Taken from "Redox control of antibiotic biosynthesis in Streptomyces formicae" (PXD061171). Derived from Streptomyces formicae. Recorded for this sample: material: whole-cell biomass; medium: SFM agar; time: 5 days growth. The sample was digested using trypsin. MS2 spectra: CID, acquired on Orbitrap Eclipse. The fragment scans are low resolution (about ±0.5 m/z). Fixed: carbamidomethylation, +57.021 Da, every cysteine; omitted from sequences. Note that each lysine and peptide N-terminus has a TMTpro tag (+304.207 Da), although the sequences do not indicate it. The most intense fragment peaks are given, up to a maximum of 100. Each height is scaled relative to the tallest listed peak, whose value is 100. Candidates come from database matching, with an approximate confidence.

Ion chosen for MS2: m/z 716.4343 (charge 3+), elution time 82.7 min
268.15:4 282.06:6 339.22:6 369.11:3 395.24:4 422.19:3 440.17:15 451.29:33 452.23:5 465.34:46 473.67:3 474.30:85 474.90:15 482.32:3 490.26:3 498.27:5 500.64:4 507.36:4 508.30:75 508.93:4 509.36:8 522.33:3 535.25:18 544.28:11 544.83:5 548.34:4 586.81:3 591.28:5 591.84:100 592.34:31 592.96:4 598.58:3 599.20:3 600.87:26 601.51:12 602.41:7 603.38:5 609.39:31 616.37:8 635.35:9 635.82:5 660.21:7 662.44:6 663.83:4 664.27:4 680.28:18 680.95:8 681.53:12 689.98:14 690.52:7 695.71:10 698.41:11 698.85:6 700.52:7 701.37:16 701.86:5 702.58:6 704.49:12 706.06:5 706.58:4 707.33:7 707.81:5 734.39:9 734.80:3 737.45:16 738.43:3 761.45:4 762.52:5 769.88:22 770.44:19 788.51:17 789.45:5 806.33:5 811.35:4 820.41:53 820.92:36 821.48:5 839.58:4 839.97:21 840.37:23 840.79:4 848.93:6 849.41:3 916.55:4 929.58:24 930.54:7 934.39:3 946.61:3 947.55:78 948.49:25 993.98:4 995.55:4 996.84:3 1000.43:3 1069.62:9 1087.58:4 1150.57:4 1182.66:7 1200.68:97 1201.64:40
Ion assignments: 451.29 y1 +K | 508.30 y2 +G | 609.39 y3 +T | 737.45 y5 +GA | 947.55 y7 +PL | 474.30 y7^2 | 701.37 b4 | 788.51 b5 +S | 1087.58 b8 +PDS | 544.28 b8^2 | 1200.68 b9 +I | 600.87 b9^2 | 734.39 b12^2 +PLG | 769.88 b13^2 +A | 820.41 b14^2 +T | 848.93 b15^2 +G | 490.26 y2-18 | 929.58 y7-18 | 1069.62 b8-18 | 535.25 b8-18^2 | 1182.66 b9-18 | 591.84 b9-18^2 | 839.97 b15-18^2 | 680.28 y11^2 or y4 | 452.23 y1 isotope | 738.43 y5 isotope | 789.45 b5 isotope | 948.49 y7 isotope | 1201.64 b9 isotope
Top candidate: VVVVSPDSIPLGATGK
Assignment confidence: 99%
Mods: only the fixed ones
Matched intensity: 62%
Cleavages seen: 9 of 15
Source protein: Long-chain-fatty-acid--CoA ligase (KY5_6717, A0A291QJX0)
Protein positions: 507-522
Measured neutral mass: 2146.281 Da
Residues whose order the peaks leave open: V1-V4, P6-S8, P10-L11